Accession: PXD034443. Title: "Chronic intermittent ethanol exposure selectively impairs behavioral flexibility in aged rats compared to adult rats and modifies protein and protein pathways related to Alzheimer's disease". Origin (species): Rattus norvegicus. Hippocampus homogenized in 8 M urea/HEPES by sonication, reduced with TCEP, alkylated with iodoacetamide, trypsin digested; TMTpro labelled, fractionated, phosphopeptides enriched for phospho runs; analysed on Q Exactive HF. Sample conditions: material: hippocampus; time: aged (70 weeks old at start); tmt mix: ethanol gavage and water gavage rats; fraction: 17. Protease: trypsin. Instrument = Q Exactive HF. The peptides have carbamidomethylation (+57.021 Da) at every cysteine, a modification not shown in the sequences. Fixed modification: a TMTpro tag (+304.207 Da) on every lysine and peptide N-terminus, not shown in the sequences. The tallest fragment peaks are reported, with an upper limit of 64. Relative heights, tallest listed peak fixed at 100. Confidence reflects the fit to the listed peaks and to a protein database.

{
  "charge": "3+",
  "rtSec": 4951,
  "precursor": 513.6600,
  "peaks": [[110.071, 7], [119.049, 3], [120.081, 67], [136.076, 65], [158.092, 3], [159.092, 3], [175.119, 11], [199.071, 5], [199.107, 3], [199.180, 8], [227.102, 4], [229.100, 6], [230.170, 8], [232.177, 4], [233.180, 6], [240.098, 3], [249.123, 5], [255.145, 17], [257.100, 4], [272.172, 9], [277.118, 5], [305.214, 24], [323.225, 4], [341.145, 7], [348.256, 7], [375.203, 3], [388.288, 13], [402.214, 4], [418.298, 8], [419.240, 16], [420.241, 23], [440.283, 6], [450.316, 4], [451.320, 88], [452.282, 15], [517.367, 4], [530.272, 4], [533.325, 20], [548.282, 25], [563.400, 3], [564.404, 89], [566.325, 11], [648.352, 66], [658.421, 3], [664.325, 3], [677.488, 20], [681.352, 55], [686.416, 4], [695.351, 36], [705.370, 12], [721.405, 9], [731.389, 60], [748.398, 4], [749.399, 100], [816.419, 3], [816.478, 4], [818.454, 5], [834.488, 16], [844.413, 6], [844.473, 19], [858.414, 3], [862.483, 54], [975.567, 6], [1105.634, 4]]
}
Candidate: DIDTLILK [confident]
Modified residues: only the fixed ones; Monoisotopic mass: 1537.9576 Da; Error: +0.3 ppm; Intensity explained: 53%; Bonds covered: 7 of 7; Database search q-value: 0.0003; Protein match: Transmembrane protein 178A (Tmem178a, Q68FV0); Taxon: Rattus norvegicus; Neutral mass: 1537.958 Da; Order not fixed by the main ion series: none
Assigned peaks:
mz,ion
305.21,whole tag
420.24,b1
451.32,y1
533.33,b2
564.40,y2
648.35,b3
677.49,y3
721.41,a4
731.39,b4-H2O
749.40,b4
834.49,a5
844.47,b5-H2O
862.48,b5
975.57,b6